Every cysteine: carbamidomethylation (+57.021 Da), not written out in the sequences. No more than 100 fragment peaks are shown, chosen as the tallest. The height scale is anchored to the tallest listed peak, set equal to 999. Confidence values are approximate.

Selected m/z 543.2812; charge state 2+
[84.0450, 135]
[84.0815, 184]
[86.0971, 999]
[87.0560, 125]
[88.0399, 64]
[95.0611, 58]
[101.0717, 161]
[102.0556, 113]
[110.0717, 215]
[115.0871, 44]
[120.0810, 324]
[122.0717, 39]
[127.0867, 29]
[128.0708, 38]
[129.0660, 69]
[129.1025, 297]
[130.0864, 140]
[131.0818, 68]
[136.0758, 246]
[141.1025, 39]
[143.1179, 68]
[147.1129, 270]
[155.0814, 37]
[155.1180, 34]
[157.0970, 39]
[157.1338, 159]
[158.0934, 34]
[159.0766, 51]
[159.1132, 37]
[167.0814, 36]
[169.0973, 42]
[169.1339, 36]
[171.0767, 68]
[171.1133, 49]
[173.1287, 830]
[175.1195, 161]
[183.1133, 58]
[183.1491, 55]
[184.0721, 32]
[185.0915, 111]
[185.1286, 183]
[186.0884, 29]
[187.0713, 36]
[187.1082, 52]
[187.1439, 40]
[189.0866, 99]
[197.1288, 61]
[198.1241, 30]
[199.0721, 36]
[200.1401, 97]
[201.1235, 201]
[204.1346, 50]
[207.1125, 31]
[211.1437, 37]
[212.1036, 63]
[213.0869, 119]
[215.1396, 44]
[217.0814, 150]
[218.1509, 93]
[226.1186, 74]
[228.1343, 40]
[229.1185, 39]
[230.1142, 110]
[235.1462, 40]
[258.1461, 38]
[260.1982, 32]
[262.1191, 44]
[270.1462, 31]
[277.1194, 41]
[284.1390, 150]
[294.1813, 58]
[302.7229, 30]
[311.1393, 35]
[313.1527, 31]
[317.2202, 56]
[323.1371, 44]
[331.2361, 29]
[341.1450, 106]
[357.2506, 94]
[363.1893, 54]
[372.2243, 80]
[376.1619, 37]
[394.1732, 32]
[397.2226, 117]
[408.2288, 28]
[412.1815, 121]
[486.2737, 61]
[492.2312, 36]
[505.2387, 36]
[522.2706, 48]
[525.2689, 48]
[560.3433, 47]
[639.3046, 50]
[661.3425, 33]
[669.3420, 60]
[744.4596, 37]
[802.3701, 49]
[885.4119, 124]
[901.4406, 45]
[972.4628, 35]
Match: IAVYFESEK - very strong, 99%
Formula: C51H76N10O16; Monoisotopic mass: 1084.5441 Da; Error: +3.5 ppm; Explained intensity: 36%; Cleavages seen: 7 of 8; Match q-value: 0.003; Source protein: Intermediate filament protein ifd-2 (ifd-2, Q19782); Observed mass: 1084.548 Da; Order not shown by the fragments: S7-E8
Peak assignments:
| m/z | ion |
|---|---|
| 147.11 | y(1) +K |
| 363.19 | y(3) +SE |
| 492.23 | y(4) +E |
| 639.30 | y(5) +F |
| 802.37 | y(6) +Y |
| 901.44 | y(7) +V |
| 972.46 | y(8) +A |
| 185.13 | b(2) +IA |
| 129.10 | y(1)-H2O |
| 130.09 | y(1)-NH3 |
| 258.15 | y(2)-H2O |
| 157.13 | a(2) |
| 84.05 | imm(E-H2O) |
| 84.08 | imm(K-NH3) |
| 86.10 | imm(L/I) |
| 102.06 | imm(E) |
| 120.08 | imm(F) |
| 136.08 | imm(Y) |
Further peaks fit a co-eluting peptide: SLSEFNNFK, 2+, precursor 543.27. Ions: b(2) 201.12, y(2) 294.18, y(3) 408.23, y(4) 522.27, y(5) 669.34, y(7) 885.41

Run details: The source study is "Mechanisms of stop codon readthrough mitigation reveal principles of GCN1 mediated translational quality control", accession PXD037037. Species listed for the study: Caenorhabditis elegans and Homo sapiens. Protein digestion was performed with trypsin. Tandem mass spectra were obtained on Q Exactive HF by means of HCD fragmentation.